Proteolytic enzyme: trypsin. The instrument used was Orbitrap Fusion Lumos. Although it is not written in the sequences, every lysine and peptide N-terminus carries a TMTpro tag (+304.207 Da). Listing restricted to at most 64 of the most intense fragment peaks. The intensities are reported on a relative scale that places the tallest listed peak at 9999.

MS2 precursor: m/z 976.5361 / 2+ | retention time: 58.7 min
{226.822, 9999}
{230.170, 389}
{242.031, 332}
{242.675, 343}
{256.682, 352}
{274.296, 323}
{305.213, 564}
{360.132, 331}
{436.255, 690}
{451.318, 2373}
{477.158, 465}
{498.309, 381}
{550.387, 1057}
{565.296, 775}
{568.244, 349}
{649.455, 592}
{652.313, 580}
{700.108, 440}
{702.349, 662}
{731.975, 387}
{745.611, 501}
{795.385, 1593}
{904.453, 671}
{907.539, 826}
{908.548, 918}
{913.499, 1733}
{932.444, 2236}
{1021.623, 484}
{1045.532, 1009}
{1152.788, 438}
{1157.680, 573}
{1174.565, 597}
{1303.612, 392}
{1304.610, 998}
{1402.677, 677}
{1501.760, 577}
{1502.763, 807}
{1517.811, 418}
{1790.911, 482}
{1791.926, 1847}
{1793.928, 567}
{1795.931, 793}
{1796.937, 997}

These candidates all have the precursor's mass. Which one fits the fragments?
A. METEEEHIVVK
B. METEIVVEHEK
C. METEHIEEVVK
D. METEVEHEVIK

C, namely METEHIEEVVK.

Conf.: near certain, 99%
Assignments:
451.318 → y1
550.387 → y2
649.455 → y3
907.539 → y5
1157.680 → y7
436.255 → b1
565.296 → b2
795.385 → b4
932.444 → b5
1045.532 → b6
1174.565 → b7
1303.612 → b8
652.313 → b8++
1402.677 → b9
1501.760 → b10
904.453 → a5
305.213 → tag ion
908.548 → y5 13C
1502.763 → b10 13C